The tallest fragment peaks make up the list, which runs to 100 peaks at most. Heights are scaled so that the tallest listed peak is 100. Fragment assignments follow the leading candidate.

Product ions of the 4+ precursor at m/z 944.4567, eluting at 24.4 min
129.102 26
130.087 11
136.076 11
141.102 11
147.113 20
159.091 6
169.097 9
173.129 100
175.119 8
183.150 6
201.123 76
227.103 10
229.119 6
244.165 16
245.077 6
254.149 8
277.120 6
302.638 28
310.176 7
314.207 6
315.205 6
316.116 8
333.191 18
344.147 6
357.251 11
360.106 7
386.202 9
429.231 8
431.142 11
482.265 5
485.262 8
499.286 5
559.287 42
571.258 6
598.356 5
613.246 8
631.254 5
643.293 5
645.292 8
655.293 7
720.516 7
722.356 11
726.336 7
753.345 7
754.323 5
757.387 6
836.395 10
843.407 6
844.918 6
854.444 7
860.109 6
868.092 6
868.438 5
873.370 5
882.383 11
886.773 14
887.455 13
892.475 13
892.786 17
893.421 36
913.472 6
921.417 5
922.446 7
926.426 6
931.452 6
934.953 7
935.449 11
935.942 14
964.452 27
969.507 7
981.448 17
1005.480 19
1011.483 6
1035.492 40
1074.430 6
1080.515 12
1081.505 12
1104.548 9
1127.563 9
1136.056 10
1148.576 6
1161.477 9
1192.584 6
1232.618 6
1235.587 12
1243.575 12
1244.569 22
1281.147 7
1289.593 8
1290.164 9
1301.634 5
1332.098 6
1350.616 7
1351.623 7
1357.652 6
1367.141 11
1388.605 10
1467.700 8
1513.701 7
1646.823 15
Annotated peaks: [(147.113, "y1 +K"), (333.191, "y2 +W"), (559.287, "y4 +PE"), (722.356, "y5 +Y"), (836.395, "y6 +N"), (893.421, "y7 +G"), (964.452, "y8 +A"), (1035.492, "y9 +A"), (1148.576, "y10 +I"), (1235.587, "y11 +S"), (1350.616, "y12 +D"), (1513.701, "y13 +Y"), (935.449, "y16 2+ +KDL"), (201.123, "b2 +SL"), (314.207, "b3 +L"), (429.231, "b4 +D"), (843.407, "b8"), (129.102, "y1-H2O"), (130.087, "y1-NH3"), (1081.505, "y19-NH3 2+"), (1357.652, "y25-H2O 2+"), (655.293, "b6-H2O"), (726.336, "b7-H2O"), (173.129, "a2"), (227.103, "internal PE"), (229.119, "internal LD"), (245.077, "internal DE"), (316.116, "internal DEA"), (344.147, "internal LDD"), (360.106, "internal DDE"), (431.142, "internal DDEA"), (136.076, "Y immonium"), (159.091, "W immonium"), (1351.623, "y12 M+1")]
Proposed peptides:
#1 SLLDDEAVTVGGTNHSHATKDLYDSIAAGNYPEWK, probability 0.99
Modifications: none; Elemental formula: C165H248N44O58; Precursor mass error: +4.4 ppm; Explained intensity: 50%; Cleavages seen: 17 of 34; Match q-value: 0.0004; Protein: Catalase (LOC100826491, I1HA44); Protein's organism: Brachypodium distachyon; Precursor neutral mass: 3773.798 Da

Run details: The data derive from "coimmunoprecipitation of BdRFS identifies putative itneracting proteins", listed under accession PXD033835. The sample was sourced from Brachypodium distachyon. The sample: material: leaf; health: healthy; extract: co-immunoprecipitation eluate, in-gel trypsin digest. Proteins were cut into peptides with trypsin. The mass spectrometer used was Q Exactive HF, with HCD as the fragmentation method.